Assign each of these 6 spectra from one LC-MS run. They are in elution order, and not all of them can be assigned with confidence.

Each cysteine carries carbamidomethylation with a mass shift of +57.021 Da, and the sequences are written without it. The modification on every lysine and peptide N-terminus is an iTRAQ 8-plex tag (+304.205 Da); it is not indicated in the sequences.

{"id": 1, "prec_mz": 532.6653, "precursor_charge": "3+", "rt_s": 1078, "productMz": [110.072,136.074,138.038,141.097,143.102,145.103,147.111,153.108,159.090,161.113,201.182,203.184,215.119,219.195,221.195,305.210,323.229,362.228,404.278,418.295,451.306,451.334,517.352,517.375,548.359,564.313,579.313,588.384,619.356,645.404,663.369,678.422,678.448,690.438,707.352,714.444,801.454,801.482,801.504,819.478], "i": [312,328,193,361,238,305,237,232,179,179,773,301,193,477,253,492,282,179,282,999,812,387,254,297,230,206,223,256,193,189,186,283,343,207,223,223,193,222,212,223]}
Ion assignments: 678.45 [y(4)]; 418.30 [b(1)]; 819.48 [b(6)]; 714.44 [b(5)-H2O]; 801.48 [b(6)-H2O]
Candidate sequences:
#1 IVAGSSVGGLK, 0.90
Theoretical neutral mass: 1594.9868 Da; Precursor error: -7.9 ppm; Protein match: mannitol dehydrogenase (Ahy_Scaffold1g107482, A0A444WW01); Residues: 297-307; Neutral mass: 1594.974 Da

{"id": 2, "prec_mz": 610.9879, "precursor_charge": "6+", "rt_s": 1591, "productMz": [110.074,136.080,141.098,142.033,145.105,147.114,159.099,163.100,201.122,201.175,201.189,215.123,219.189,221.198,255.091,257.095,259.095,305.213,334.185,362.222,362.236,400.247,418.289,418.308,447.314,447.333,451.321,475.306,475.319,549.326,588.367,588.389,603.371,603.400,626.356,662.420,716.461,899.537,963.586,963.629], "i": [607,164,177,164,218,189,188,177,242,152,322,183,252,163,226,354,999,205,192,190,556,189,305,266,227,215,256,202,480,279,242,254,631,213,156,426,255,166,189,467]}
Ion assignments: 451.32 [y(1)]; 588.37 [y(2)]; 418.29 [b(1)]; 549.33 [b(2)]; 662.42 [b(3)]; 400.25 [b(4)²⁺]; 626.36 [b(9)²⁺]; 110.07 [imm. H]; 305.21 [tag ion]
Candidate sequences:
#1 IMIHQPLGGAQGGQTDIDIQANEMLHHK, 0.60
Neutral mass: 3659.884 Da

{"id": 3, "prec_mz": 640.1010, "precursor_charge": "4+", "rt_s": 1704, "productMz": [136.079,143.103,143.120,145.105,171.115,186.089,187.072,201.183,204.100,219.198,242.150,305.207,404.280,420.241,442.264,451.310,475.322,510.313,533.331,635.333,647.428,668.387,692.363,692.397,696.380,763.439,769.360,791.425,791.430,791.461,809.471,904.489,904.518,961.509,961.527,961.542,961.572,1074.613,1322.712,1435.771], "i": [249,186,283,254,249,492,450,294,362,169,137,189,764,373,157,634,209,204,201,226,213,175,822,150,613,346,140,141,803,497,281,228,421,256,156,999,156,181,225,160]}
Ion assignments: 451.31 [y(1)]; 1322.71 [y(9)]; 420.24 [b(1)]; 533.33 [b(2)]; 696.38 [b(3)]; 809.47 [b(4)]; 791.46 [b(4)-H2O]; 668.39 [a(3)]
Candidate sequences:
#1 DLYINQAIQMDVAGNRK, 0.90
Theoretical neutral mass: 2556.3944 Da; Precursor error: -7.6 ppm; Neutral mass: 2556.375 Da

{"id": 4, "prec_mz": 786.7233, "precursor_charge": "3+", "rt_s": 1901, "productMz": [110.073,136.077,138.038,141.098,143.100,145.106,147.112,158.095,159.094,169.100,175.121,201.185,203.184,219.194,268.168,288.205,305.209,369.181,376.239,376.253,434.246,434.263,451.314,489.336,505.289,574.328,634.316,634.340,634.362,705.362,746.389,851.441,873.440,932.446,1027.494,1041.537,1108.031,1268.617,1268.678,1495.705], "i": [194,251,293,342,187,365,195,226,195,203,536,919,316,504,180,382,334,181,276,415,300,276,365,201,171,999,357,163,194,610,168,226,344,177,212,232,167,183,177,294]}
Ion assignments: 175.12 [y(1)]; 574.33 [y(5)]; 746.39 [y(7)]; 932.45 [y(8)]; 1495.71 [y(12)]; 376.25 [b(1)]; 489.34 [b(2)]; 158.10 [y(1)-NH3]; 705.36 [b(10)-NH3²⁺]; 159.09 [imm. W]
Candidate sequences:
#1 AITSADRFEMWGDGLQTR, 0.90
Theoretical neutral mass: 2357.1741 Da; Precursor error: -11.0 ppm; Protein match: NAD-dependent epimerase/dehydratase domain-containing protein (Ahy_A06g027525, A0A445CNY6); Residues: 225-242; Neutral mass: 2357.148 Da

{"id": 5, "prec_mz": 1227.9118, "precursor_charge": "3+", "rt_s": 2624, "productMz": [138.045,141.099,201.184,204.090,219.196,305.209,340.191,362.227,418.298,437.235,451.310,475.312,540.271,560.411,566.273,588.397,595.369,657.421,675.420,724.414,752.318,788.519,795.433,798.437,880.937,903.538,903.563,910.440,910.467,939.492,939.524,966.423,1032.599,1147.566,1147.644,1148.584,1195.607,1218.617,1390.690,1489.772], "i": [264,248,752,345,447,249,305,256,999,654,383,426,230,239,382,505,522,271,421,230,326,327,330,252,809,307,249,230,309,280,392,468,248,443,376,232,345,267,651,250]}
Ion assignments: 451.31 [y(1)]; 595.37 [y(3)]; 724.41 [y(4)]; 795.43 [y(5)]; 910.47 [y(6)]; 1195.61 [y(9)]; 880.94 [y(14)²⁺]; 418.30 [b(1)]; 475.31 [b(2)]; 588.40 [b(3)]; 675.42 [b(4)]; 788.52 [b(5)]; 903.54 [b(6)]; 1032.60 [b(7)]; 1390.69 [b(11)]; 1489.77 [b(12)]; 657.42 [b(4)-H2O]; 560.41 [a(3)]; 437.24 [int PPLE]; 305.21 [tag ion]
Candidate sequences:
#1 LGLSIDEDAGDVDADMPPLEEADVDAEGSK, 0.90
Theoretical neutral mass: 3680.7712 Da; Precursor error: -15.6 ppm; Protein match: Histidine kinase/HSP90-like ATPase domain-containing protein (Ahy_B01g052015, A0A445AND8); Residues: 665-694; Neutral mass: 3680.714 Da

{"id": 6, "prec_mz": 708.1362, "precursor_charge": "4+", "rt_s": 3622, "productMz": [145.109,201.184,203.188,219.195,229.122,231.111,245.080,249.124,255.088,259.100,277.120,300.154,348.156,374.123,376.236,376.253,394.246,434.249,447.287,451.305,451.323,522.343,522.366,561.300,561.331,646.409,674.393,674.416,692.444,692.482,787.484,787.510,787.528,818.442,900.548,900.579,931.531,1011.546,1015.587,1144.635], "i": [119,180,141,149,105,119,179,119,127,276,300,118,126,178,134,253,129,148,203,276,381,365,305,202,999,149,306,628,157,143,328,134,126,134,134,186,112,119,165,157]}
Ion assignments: 451.32 [y(1)]; 376.25 [b(1)]; 447.29 [b(2)]; 561.33 [b(3)]; 674.42 [b(4)]; 787.51 [b(5)]; 900.58 [b(6)]; 1144.64 [b(8)]; 300.15 [int EAV]; 348.16 [int FEA]; 374.12 [int DEE]
Candidate sequences:
#1 AANILLDEEFEAVVGDFGLAK, 0.65
#2 AANILLDDEFEAVLGDFGLAK, 0.25
Neutral mass: 2828.516 Da

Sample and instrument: The analysed material came from Arachis hypogaea. Digestion was done with trypsin. Mass spectrometer used: TripleTOF 5600.